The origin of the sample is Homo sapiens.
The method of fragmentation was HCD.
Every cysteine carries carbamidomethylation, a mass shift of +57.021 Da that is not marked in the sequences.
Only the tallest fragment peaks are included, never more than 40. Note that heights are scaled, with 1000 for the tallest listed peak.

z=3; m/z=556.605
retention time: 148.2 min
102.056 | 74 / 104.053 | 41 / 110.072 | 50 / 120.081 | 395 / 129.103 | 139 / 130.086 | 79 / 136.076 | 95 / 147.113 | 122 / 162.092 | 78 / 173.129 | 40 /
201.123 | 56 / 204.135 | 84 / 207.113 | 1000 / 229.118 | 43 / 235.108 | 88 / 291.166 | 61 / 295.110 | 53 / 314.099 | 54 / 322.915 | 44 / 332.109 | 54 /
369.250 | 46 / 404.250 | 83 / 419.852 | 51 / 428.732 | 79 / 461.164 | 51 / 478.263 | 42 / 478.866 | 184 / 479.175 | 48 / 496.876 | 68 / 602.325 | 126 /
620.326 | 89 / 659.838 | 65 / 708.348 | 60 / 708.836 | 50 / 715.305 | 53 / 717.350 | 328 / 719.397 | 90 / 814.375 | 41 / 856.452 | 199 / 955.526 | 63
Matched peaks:
ion	m/z
y1 +K	147.113
y2 +G	204.135
y3 +S	291.166
y4 +L	404.250
y6 +TD	620.326
y7 +V	719.397
y8 +H	856.452
y8^2	428.732
y9 +V	955.526
y9^2	478.263
y11^2 +TF	602.325
y12^2 +D	659.838
y13^2 +N(+0.98)	717.350
b2 +SF	235.108
y1-18	129.103
y1-17	130.086
y13-18^2	708.348
y13-17^2	708.836
a2	207.113
internal VT-28	173.129
internal VT	201.123
internal DL	229.118
internal N(+0.98)DT-18	314.099
internal N(+0.98)DT	332.109
internal FN(+0.98)DT	479.175
imm(H)	110.072
imm(F)	120.081
Shortlist:
- SFN(+0.98)DTFVHVTDLSGK | 0.99
Mods: deamidation on N3; Elemental formula: C74H110N18O26; Intensity explained: 80%; Protein match: Small ribosomal subunit protein uS11 (RPS14, P62263); Position in protein: 36-50; Organism: Homo sapiens; Neutral mass: 1666.793 Da